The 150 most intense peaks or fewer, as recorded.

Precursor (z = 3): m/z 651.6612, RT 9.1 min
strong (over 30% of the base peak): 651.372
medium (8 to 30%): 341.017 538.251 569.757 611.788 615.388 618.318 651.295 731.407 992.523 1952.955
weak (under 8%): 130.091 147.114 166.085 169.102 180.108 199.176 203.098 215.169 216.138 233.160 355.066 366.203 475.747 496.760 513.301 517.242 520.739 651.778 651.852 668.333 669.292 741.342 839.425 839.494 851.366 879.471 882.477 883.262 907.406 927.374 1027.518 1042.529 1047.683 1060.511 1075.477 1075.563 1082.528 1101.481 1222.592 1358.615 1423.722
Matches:
  TKREDTTENFISQQQK (confidence 0.90)
Chemical formula: C81H133N25O31; Monoisotopic mass: 1951.9599 Da; Precursor error: +0.9 ppm; Share of listed intensity explained: 24%; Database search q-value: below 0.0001; Residues the ladder does not order: T1-E8, S12-Q15
Annotation: y1 = 147.114; y6++ = 366.203; y8++ = 496.760; b9++ = 538.251; b10++ = 611.788; y5 = 618.318; b11++ = 668.333; y6 = 731.407; y8 = 992.523; b10 = 1222.592

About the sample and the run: Conditions of this sample: organism: Schwanniomyces etchellsii; strain: CECT 11406; material: yeast cells. The proteins had been digested by trypsin. Recorded on TripleTOF 6600+.